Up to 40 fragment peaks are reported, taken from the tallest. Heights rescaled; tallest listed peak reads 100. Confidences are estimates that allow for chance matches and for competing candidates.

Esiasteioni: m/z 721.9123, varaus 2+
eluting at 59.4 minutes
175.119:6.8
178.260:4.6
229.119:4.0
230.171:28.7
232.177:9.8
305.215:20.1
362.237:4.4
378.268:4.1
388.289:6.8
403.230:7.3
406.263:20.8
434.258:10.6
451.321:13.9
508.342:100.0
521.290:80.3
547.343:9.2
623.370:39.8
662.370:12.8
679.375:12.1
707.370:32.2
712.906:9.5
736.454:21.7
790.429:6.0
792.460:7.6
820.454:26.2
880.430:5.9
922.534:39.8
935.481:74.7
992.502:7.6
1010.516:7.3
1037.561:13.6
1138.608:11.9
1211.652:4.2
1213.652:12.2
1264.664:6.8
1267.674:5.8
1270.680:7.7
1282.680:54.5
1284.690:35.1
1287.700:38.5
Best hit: [TMTpro]-TDWLDGK[TMTpro]
Assignment confidence: 99%
Mods: a TMTpro tag on the N-terminus and a TMTpro tag on K7
Elemental formula: C53[13C]14H105N11[15N]4O19
Precursor mass error: +2.6 ppm
Share of listed intensity explained: 64%
Cleavages seen: 6 of 6
Matched peaks: LD internal (229.119); tag ion (305.215); a1 (378.268); b1 (406.263); y1 (451.321); y2 (508.342); b2 (521.290); y3 (623.370); a3 (679.375); b3 (707.370); p-H2O^2 (712.906); y4 (736.454); a4 (792.460); b4 (820.454); y5 (922.534); b5 (935.481); b6 (992.502); y6 (1037.561)

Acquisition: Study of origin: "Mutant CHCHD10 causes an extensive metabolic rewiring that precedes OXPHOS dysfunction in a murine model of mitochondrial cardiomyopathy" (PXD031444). The sample is from Mus musculus. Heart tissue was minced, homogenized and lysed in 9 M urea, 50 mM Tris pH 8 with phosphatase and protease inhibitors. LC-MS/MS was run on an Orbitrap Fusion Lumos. Conditions of this sample: material: heart. The proteins underwent trypsin digestion. Peptides were fragmented with HCD and the spectra were recorded on Orbitrap Fusion Lumos.